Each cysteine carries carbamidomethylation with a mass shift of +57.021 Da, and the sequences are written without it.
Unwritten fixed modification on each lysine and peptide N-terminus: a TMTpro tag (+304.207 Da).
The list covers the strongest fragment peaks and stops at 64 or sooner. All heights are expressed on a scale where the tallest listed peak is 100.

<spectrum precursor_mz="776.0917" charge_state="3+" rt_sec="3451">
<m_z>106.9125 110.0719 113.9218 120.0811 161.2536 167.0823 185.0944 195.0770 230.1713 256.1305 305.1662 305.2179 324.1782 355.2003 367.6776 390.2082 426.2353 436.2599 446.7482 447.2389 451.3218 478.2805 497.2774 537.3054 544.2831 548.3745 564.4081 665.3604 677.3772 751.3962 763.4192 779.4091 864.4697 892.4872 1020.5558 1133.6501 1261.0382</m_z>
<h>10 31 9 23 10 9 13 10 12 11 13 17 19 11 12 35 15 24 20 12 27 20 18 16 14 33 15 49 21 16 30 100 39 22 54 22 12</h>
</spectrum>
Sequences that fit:
- MTQNIETALGVTGVEGVFR | 99%
Modifications: only the fixed ones
Chemical formula: C95[13C]7H169N25[15N]2O32S
Precursor mass error: +9.0 ppm
Share of listed intensity explained: 52%
Cleavages seen: 10 of 18
Protein match: Serine/threonine-protein kinase SMG1 (Smg1, Q8BKX6)
Species: Mus musculus
Observed mass: 2325.253 Da
Labelled peaks: imm. F 120.0811, y2-17 305.1662, whole tag 305.2179, b1 436.2599, y4 478.2805, b2 537.3054, b3 665.3604, y7 763.4192, b4 779.4091, y8 864.4697, b5 892.4872, y10 1020.5558, y11 1133.6501

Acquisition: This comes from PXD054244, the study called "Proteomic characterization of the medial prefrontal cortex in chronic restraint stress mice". The sample was prepared from Mus musculus. Conditions of this sample: material: medial prefrontal cortex. Cleaved with trypsin. The instrument in this experiment was Orbitrap Fusion Lumos.